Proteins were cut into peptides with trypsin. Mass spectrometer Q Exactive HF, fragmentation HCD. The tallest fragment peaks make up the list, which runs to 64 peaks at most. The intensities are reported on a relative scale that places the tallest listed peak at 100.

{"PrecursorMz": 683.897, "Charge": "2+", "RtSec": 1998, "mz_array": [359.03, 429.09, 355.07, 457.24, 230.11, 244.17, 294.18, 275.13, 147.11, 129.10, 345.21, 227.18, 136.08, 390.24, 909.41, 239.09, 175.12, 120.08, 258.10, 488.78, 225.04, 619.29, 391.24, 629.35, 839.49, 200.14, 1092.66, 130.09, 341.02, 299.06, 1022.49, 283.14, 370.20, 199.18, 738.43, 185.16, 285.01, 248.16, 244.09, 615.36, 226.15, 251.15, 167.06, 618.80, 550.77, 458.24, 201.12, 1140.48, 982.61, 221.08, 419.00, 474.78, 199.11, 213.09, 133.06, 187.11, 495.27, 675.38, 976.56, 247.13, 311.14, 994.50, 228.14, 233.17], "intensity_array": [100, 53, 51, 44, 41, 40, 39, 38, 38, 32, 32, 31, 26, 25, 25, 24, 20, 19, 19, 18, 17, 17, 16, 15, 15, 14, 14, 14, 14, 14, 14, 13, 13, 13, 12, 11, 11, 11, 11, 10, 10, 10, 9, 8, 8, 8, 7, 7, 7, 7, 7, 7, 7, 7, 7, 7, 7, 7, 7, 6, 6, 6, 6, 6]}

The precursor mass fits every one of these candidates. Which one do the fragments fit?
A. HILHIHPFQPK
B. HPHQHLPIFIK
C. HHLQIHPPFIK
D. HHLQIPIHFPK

D, which is HHLQIPIHFPK. b and y ion matches: 4 for A, 2 for B, 6 for C and 11 for D.

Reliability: secure
Annotation: 120.08: F immonium; 129.10: y1-H2O+; 130.09: y1-NH3+; 147.11: y1+; 226.15: y2-H2O+; 244.17: y2+; 247.13: a2+; 275.13: b2+; 370.20: b3-H2O+; 391.24: y3+; 488.78: b8++; 495.27: int(PIHF); 615.36: y10++; 629.35: b5+; 675.38: precursor-NH3++; 738.43: y6+; 839.49: b7+; 976.56: b8+; 1092.66: y9+